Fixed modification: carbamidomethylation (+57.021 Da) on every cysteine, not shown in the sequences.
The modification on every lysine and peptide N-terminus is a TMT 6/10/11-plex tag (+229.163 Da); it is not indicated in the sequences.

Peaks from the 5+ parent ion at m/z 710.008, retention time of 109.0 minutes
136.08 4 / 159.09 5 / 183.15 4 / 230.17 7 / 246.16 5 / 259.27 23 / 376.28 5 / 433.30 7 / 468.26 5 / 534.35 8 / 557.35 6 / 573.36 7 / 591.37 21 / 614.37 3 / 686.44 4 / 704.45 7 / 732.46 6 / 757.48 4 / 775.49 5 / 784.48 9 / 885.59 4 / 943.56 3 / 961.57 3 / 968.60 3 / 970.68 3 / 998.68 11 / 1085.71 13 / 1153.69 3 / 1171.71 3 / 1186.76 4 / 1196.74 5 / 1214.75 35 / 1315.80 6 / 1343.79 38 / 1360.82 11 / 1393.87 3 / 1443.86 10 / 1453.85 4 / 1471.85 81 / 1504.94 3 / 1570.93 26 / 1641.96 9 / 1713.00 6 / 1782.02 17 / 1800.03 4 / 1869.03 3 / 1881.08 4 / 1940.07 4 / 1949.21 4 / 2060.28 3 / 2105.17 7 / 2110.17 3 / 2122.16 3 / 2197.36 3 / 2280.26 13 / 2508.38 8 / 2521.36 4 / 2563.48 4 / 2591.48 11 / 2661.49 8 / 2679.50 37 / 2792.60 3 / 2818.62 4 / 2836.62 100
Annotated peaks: 376.28 -> y1+, 433.30 -> y2+, 534.35 -> y3+, 591.37 -> y4+, 704.45 -> y5+, 775.49 -> y6+, 961.57 -> y7+, 1171.71 -> y9+, 885.59 -> b5+, 998.68 -> b6+, 1085.71 -> b7+, 1214.75 -> b8+, 1343.79 -> b9+, 1471.85 -> b10+, 1570.93 -> b11+, 1641.96 -> b12+, 1713.00 -> b13+, 1800.03 -> b14+, 573.36 -> y4-H2O+, 686.44 -> y5-H2O+, 757.48 -> y6-H2O+, 943.56 -> y7-H2O+, 1153.69 -> y9-H2O+, 1196.74 -> b8-H2O+, 1453.85 -> b10-H2O+, 1782.02 -> b14-H2O+, 1881.08 -> b15-H2O+, 970.68 -> a6+, 1186.76 -> a8+, 1315.80 -> a9+, 1443.86 -> a10+, 468.26 -> int. PIWA, 136.08 -> Y immonium, 159.09 -> W immonium, 230.17 -> intact tag
Hits: {"KGLAGLSEEQVAASVIAYEPIWAIGTGK": "99%"}
Modifications: only the fixed ones; Chemical formula: C154[13C]12H268N35[15N]3O46; Calculated mass: 3545.0114 Da; Share of listed intensity explained: 56%; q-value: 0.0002; From protein: Triosephosphate isomerase (tpiA, P27876); Protein positions: 149-176

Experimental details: Sample species: Bacillus subtilis PY79. Spores lysed in 8 M urea, reduced with TCEP, alkylated with chloroacetamide, digested with LysC and trypsin, C18 desalted, TMT10plex labelled, high-pH reversed-phase fractionated into 8 fractions; nano-UPLC C18 with Orbitrap Fusion Lumos HCD data-dependent acquisition. Recorded for this sample: strain: PY79; material: mature spores; extract: high pH reversed-phase peptide fraction; fraction: 7. Peptides were produced with trypsin as the protease.